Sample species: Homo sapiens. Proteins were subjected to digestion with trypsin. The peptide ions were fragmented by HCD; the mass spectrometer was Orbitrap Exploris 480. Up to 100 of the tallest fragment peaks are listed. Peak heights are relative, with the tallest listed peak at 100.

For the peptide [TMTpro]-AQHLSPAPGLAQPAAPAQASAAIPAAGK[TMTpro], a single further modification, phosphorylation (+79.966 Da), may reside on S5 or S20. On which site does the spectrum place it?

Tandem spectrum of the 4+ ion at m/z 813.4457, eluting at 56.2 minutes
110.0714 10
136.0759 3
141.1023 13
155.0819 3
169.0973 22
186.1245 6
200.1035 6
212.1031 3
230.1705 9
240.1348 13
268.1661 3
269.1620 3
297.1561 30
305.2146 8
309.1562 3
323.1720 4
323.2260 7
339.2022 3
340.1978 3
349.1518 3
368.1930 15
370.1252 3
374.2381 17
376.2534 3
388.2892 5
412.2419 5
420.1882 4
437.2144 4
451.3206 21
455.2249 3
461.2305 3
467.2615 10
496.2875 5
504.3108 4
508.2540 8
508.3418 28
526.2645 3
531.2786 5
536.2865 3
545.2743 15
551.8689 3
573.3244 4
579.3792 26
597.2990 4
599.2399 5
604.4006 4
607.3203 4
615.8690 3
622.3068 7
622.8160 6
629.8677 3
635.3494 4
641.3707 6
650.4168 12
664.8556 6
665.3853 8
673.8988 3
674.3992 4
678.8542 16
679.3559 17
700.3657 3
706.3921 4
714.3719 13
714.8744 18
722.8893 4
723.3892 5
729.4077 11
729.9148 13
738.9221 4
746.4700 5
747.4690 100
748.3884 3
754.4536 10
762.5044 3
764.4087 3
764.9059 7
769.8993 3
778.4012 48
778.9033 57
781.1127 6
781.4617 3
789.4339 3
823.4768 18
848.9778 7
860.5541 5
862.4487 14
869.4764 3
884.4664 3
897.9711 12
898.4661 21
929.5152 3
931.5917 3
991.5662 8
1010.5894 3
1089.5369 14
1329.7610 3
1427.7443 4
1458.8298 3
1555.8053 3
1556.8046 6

The signal assigned to b7(2+) at 545.2743, b10(2+) at 678.8542 and b12(2+) at 778.4012 is compatible with S5 and not with S20. The position is S5, as in [TMTpro]-AQHLS[Phospho]PAPGLAQPAAPAQASAAIPAAGK[TMTpro].

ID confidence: 99%
Fragment assignments: 747.47 = y5, 778.90 = b12(2+) M+1, 778.40 = b12(2+), 297.16 = internal AQP, 508.34 = y2, 579.38 = y3, 169.10 = internal PA, 451.32 = y1, 898.47 = b15(2+) M+1, 823.48 = b5-H3PO4, 714.87 = b11(2+) M+1, 679.36 = b10(2+) M+1, 374.24 = y5(2+), 678.85 = b10(2+), 545.27 = b7(2+), 368.19 = internal AQPA, 1089.54 = b7, 862.45 = b14(2+), 729.91 = b12-H3PO4(2+) M+1, 714.37 = b11(2+), 240.13 = internal PAA, 141.10 = internal PA-CO, 897.97 = b15(2+), 650.42 = y4, 729.41 = b12-H3PO4(2+), 467.26 = internal PGLAQ, 754.45 = b4, 110.07 = immonium H, 665.39 = b11-H3PO4(2+), 991.57 = b7-H3PO4, 305.21 = cleaved tag, 622.31 = b9(2+), 848.98 = b15-H3PO4(2+), 1556.80 = b12 M+1, 641.37 = b3, 200.10 = internal AQ, 412.24 = b5-H3PO4(2+), 860.55 = y6, 496.29 = b7-H3PO4(2+), 573.32 = b9-H3PO4(2+), 504.31 = b2, 1427.74 = b11, 323.17 = internal PAPG, 629.87 = b10-H3PO4(2+), 1555.81 = b12, 1329.76 = b11-H3PO4, 376.25 = b1, 461.23 = b5(2+), 455.22 = internal PAQAS, 268.17 = internal PGL, 155.08 = internal PG, 339.20 = internal APGL, 931.59 = y7, 526.26 = internal PAQASA, 536.29 = internal PAAPAQ